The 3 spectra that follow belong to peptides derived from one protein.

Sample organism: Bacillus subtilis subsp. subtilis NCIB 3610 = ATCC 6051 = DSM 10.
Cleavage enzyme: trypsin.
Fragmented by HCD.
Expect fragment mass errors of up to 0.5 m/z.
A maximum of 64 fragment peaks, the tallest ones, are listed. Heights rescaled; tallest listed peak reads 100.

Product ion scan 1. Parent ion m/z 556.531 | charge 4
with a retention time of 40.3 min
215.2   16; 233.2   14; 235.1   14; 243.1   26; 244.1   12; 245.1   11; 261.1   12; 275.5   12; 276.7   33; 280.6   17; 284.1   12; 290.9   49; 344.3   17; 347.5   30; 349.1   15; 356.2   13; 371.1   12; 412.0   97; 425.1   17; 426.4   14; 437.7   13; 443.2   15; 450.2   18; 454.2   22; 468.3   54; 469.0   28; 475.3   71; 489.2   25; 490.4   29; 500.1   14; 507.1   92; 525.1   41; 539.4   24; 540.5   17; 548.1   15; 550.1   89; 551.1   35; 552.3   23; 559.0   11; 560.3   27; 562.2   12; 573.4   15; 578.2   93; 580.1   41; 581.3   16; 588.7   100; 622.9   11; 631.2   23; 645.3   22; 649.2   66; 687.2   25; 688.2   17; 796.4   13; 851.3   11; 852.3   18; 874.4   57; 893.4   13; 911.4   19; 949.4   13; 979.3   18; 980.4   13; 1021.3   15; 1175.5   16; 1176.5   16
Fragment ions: 550.1 [y4] | 275.5 [y4^2] | 687.2 [y5 +H] | 979.3 [y7 +YE] | 490.4 [y7^2] | 1175.5 [y9 +PV] | 588.7 [y9^2] | 443.2 [b4] | 580.1 [b5 +H] | 290.9 [b5^2] | 347.5 [b6^2 +I] | 412.0 [b7^2 +E] | 525.1 [b9^2 +LL] | 573.4 [b10^2 +P] | 622.9 [b11^2 +V] | 425.1 [b4-H2O] | 562.2 [b5-H2O] | 344.3 [y5^2 or b9-H2O^3] | 468.3 [b8^2 or y11^3] | 551.1 [y4 M+1] | 581.3 [b5 M+1] | 980.4 [y7 M+1]
Suggested sequence: HGFTHIELLPVYEHPYDR
Confidence in the match: very strong

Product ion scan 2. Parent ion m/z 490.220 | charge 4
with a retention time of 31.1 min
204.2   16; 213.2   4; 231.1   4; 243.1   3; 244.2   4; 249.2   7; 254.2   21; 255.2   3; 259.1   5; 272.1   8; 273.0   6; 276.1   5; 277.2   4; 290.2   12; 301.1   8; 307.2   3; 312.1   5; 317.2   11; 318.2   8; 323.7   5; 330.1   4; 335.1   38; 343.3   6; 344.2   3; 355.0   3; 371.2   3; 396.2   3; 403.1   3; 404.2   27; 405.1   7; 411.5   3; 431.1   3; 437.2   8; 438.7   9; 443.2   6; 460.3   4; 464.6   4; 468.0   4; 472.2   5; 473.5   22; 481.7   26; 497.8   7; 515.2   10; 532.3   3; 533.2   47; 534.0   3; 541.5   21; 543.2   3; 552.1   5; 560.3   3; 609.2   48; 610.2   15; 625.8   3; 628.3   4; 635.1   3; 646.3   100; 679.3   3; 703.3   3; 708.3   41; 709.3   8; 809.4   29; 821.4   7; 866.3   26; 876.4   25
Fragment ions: 312.1 [y2 +HR] | 443.2 [y3 +M] | 679.3 [y5 +HV] | 497.8 [y8^2 +GEE] | 541.5 [y9^2 +S] | 866.3 [y14^2] | 343.3 [b4] | 472.2 [b5-H2O]
Suggested sequence: VAGDFNSWSGEEHVMHR
Confidence in the match: very strong

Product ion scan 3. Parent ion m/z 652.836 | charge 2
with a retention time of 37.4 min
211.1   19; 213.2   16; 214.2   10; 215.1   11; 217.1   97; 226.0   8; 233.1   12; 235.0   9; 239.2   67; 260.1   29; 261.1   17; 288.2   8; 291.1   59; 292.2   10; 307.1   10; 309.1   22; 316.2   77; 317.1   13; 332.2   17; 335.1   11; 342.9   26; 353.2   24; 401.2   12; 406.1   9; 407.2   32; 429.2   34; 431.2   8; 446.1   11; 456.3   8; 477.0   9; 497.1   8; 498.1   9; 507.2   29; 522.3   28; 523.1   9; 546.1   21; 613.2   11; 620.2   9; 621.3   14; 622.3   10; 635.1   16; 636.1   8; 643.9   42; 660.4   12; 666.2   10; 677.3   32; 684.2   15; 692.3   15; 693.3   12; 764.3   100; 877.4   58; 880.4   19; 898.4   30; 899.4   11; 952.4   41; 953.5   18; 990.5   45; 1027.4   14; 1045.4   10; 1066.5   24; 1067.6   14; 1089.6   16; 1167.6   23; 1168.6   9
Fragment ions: 260.1 [y2 +LK] | 407.2 [y3 +F] | 522.3 [y4 +D] | 621.3 [y5 +V] | 692.3 [y6 +A] | 952.4 [y8 +PY] | 477.0 [y8^2] | 1066.5 [y9 +N] | 1167.6 [y10 +T] | 239.2 [b2 +HT] | 353.2 [b3 +N] | 613.2 [b5 +PY] | 684.2 [b6 +A] | 898.4 [b8 +VD] | 1045.4 [b9 +F] | 335.1 [b3-H2O] | 666.2 [b6-H2O] | 880.4 [b8-H2O] | 1027.4 [b9-H2O] | 211.1 [a2] | 643.9 [precursor-H2O^2] | 523.1 [y4 M+1] | 899.4 [b8 M+1] | 953.5 [y8 M+1] | 1067.6 [y9 M+1] | 1168.6 [y10 M+1]
Suggested sequence: HTNPYAVDFLK
Confidence in the match: very strong

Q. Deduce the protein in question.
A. 1,4-alpha-glucan branching enzyme GlgB (glgB, P39118).

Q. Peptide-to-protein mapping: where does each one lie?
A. VAGDFNSWSGEEHVMHR (53-69), HGFTHIELLPVYEHPYDR (183-200), HTNPYAVDFLK (324-334).

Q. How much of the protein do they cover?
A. Out of 627 residues, 46; that is 7%.